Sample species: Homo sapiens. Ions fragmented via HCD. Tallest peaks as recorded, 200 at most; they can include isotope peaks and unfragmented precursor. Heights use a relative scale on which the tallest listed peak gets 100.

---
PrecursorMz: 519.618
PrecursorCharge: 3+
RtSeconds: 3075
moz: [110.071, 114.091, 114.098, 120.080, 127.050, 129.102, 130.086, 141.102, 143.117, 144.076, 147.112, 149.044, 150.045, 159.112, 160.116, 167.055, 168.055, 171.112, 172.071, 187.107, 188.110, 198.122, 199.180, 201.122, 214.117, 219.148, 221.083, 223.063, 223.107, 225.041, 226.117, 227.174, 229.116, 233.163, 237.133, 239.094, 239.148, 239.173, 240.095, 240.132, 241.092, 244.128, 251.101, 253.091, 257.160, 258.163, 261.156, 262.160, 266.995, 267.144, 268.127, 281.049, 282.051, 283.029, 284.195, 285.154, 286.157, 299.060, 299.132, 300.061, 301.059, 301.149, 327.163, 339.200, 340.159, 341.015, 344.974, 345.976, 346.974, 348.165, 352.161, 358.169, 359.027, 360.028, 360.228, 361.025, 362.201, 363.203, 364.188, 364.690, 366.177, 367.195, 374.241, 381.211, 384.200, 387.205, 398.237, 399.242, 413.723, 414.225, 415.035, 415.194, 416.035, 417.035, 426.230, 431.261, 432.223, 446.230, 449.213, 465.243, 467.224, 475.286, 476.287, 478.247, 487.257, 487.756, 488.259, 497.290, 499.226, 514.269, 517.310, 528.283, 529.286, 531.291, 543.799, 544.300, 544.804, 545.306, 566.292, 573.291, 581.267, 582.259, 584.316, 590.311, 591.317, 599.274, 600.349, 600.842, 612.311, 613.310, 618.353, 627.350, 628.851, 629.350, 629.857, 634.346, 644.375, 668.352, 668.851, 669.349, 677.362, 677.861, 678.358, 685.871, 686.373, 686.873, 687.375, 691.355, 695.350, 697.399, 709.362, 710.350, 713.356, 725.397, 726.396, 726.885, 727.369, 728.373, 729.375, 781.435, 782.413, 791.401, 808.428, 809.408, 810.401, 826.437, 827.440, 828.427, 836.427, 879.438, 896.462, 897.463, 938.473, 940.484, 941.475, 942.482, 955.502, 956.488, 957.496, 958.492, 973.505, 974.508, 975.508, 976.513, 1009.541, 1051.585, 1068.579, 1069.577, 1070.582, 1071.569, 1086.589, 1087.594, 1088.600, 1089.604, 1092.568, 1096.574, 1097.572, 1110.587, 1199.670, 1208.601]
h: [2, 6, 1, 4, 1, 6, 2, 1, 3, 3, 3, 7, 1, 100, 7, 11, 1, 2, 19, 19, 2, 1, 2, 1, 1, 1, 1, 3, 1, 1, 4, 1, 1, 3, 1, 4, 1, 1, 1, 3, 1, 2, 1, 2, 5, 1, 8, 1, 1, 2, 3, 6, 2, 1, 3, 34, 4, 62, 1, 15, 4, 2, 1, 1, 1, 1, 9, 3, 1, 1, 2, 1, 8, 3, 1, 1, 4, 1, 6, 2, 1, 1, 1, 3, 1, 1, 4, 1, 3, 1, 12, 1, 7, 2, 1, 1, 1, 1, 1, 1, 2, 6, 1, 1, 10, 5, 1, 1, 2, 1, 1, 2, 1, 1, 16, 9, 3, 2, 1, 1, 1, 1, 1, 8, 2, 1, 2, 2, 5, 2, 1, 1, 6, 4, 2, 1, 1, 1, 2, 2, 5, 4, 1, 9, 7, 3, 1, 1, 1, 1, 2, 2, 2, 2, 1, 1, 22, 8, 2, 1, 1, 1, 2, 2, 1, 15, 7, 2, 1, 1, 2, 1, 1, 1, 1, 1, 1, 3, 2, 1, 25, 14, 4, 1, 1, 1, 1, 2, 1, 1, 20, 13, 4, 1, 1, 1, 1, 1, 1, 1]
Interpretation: SVNGIIFVHDLTNK
Est. probability: 0.99
Not ruled out: none in contention
Monoisotopic mass: 1555.8358 Da | Cleavages seen: 12 of 13 | Protein's organism: Homo sapiens | Neutral mass: 1555.832 Da | Order not shown by the fragments: S1-V2
Assignments: imm(H) (110.07); imm(F) (120.08); y1-18 (129.10); y1-17 (130.09); internal GI-28 (143.12); internal NG-28 (144.08); y1 (147.11); a2 (159.11); a2+i (160.12); internal GI (171.11); internal NG (172.07); b2 (187.11); b2+i (188.11); internal II-28 (199.18); internal DL-28 (201.12); internal VN (214.12); internal II (227.17); internal DL (229.12); internal VH (237.13); y2-17 (244.13); internal HD (253.09); y2 (261.16); y2+i (262.16); internal GII (284.20); internal NGI (285.15); internal NGI+i (286.16); b3 (301.15); b4-18 (340.16); internal VHD (352.16); b4 (358.17); internal IFV (360.23); y3 (362.20); y3+i (363.20); y6(2+) (364.19); y6(2+)+i (364.69); internal HDL (366.18); internal IIF (374.24); internal FVH (384.20); internal NGII (398.24); internal NGII+i (399.24); y7(2+) (413.72); y7(2+)+i (414.23); internal GIIF (431.26); internal VHDL (465.24); internal HDLT (467.22); y4 (475.29); y4+i (476.29); y8-18(2+) (478.25); y8(2+) (487.26); y8(2+)+i (487.76); y8(2+)+2i (488.26); internal FVHD (499.23); y9(2+) (543.80); y9(2+)+i (544.30); y9(2+)+2i (544.80); y9(2+)+3i (545.31); y5 (590.31); y5+i (591.32); y11(2+) (628.85); y11(2+)+i (629.35); y11(2+)+2i (629.86); y12-17(2+) (677.36); y12-17(2+)+i (677.86); y12-17(2+)+2i (678.36); y12(2+) (685.87); y12(2+)+i (686.37); y12(2+)+2i (686.87); y12(2+)+3i (687.38); y6-18 (709.36); y6-17 (710.35); y13-17(2+) (726.89); y6 (727.37); y6+i (728.37); y6+2i (729.38); y7-18 (808.43); y7-17 (809.41); y7 (826.44); y7+i (827.44); y8-18 (955.50); y8 (973.51); y8+i (974.51); y8+2i (975.51); y8+3i (976.51); y9-18 (1068.58); y9 (1086.59); y9+i (1087.59); y9+2i (1088.60); y9+3i (1089.60); y10 (1199.67)